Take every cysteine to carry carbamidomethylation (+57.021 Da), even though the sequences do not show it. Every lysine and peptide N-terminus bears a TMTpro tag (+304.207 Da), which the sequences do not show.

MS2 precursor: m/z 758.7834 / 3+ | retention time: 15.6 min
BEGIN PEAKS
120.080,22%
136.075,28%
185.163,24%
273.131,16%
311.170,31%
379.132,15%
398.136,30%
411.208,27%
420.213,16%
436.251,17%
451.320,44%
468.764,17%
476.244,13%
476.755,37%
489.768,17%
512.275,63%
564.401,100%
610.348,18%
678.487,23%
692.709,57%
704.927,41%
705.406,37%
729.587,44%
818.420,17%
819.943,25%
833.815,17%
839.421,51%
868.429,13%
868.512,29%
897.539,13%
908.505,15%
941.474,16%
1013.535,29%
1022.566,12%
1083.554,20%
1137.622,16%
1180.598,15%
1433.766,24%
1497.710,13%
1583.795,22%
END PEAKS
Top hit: MTSTNLALVFGSALLK [90%]
Mods: only the fixed ones
Elemental formula: C91[13C]14H178N20[15N]4O28S
Share of listed intensity explained: 22%
From protein: Rho GTPase-activating protein 36 (ARHGAP36, Q6ZRI8)
Taxon: Homo sapiens
Observed mass: 2273.328 Da
Order taken from the database: T2-N5, L6-L14
Peak annotations:
451.320: y1 +K
564.401: y2 +L
436.251: b1 +M
839.421: b5
120.080: immonium F

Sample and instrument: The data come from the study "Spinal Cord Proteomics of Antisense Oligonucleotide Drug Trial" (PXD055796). Source species: Homo sapiens. Sample conditions: run type: fraction series; material: spinal cord tissue; extract: high-pH reversed-phase peptide fraction; fraction: 58. enzyme=trypsin. Instrument: Orbitrap Astral, HCD.